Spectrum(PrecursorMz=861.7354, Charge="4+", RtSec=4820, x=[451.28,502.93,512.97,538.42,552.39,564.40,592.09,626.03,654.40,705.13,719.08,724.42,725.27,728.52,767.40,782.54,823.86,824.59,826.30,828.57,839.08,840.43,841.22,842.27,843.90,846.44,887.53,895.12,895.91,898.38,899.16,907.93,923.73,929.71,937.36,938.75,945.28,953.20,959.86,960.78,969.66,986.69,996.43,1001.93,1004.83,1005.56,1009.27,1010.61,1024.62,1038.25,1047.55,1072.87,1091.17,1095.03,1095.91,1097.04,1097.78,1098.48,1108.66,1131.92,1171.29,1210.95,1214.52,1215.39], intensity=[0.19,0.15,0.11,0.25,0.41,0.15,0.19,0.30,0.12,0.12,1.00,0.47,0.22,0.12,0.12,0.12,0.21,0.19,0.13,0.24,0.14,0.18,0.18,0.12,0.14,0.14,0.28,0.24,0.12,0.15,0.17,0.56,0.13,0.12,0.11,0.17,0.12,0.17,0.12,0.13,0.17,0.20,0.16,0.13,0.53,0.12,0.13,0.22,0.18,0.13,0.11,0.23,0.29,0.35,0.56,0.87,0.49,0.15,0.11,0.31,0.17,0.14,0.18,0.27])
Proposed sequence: (tmtpro)-K(tmtpro)GPLVFGEPIAASLGTDGTHYWSK(tmtpro), 0.99
Error: +1.6 ppm | Matched intensity: 46% | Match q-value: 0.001 | Protein match: Dihydropyrimidinase-related protein 1 (CRMP1, Q14194) | Location: 270-293 | Taxon: Homo sapiens | Measured neutral mass: 3442.912 Da | Order taken from the database: K1-L4, G7-E8, P9-A12, G15-D17, G18-T19
Fragment matches: 451.28 (y1); 502.93 (b4++); 512.97 (y5++); 538.42 (y2); 552.39 (b5++); 626.03 (b6++); 719.08 (b8++); 724.42 (y3); 725.27 (y3 iso1); 728.52 (y10++); 828.57 (y12++); 887.53 (y4); 895.12 (b12++); 907.93 (b21+++); 929.71 (b13-H2O++); 938.75 (b13++); 1004.83 (y16++ or b4); 1024.62 (y5); 1097.78 (y18++); 1131.92 (b17++); 1171.29 (y19++); 1210.95 (b19++)

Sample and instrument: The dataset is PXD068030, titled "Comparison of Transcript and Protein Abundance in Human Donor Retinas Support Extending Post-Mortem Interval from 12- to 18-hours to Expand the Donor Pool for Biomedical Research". The specimen is from Homo sapiens. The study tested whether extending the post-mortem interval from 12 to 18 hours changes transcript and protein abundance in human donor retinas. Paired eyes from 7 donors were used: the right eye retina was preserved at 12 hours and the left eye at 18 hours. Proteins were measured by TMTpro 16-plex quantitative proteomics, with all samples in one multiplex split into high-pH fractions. Cleaved with trypsin. Note that the data were acquired on Orbitrap Eclipse with CID fragmentation. MS2 resolution: low (0.5 m/z tolerance).